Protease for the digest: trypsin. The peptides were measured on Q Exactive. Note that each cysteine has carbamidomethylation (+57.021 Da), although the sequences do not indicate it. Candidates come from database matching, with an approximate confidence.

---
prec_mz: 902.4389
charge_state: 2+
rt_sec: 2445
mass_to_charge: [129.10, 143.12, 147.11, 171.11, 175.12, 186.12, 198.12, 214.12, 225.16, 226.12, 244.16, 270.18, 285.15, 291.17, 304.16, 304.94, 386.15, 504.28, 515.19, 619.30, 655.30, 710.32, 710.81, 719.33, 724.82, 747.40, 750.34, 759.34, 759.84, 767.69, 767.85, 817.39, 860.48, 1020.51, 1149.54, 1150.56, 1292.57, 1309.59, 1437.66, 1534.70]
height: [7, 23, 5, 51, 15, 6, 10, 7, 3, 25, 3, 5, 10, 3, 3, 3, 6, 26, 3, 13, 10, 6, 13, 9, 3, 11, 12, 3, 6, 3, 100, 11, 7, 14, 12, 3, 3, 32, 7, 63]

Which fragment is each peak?
m/z 175.12: y1
m/z 304.16: y2
m/z 504.28: y4
m/z 619.30: y5
m/z 747.40: y6
m/z 860.48: y7
m/z 1020.51: y8
m/z 1309.59: y10
m/z 655.30: y10++
m/z 1437.66: y11
m/z 719.33: y11++
m/z 1534.70: y12
m/z 767.85: y12++
m/z 817.39: y13++
m/z 171.11: b2
m/z 270.18: b3
m/z 1292.57: y10-NH3
m/z 710.32: y11-H2O++
m/z 710.81: y11-NH3++
m/z 759.34: y12-NH3++
m/z 143.12: a2
m/z 198.12: internal-PQ-CO
m/z 226.12: internal-PQ
m/z 386.15: internal-PQC

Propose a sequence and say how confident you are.
AVVPQCECLKDTVER (prob. 99%)

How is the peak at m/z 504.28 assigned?
m/z 504.28 is identified as y4, representing the last 4 residues (TVER), charge 1+.

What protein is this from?
Phosphoglycerate mutase (DPMN_164016, A0A9D4ESX3), residues 147 to 161.

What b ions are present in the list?
b2 and b3.